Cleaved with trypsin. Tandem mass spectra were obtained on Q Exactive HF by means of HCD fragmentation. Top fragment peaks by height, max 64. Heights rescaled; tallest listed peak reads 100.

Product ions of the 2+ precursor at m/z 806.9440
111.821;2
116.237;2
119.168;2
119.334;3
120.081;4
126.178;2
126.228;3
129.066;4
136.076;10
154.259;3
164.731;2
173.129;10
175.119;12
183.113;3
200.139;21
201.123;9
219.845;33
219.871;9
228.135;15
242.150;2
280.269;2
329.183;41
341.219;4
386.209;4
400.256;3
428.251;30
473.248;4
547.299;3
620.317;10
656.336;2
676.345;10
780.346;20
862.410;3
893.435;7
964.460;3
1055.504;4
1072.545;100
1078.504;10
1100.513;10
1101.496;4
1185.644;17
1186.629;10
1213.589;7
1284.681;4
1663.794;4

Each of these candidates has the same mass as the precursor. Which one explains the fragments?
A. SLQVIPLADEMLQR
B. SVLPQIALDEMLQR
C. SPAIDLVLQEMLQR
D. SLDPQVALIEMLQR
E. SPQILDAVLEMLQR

Which one? A, SLQVIPLADEMLQR. In terms of matched b and y ions, the counts are 8 for A, 3 for B, 3 for C, 4 for D and 3 for E.

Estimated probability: 99%
Peak assignments: 173.129 a2; 175.119 y1; 183.113 b2-H2O; 200.139 int. QV-CO; 201.123 b2; 228.135 int. QV; 242.150 int. LQ; 329.183 b3; 341.219 int. LQV; 400.256 a4; 428.251 b4; 547.299 y4; 676.345 y5; 862.410 y7; 1072.545 y9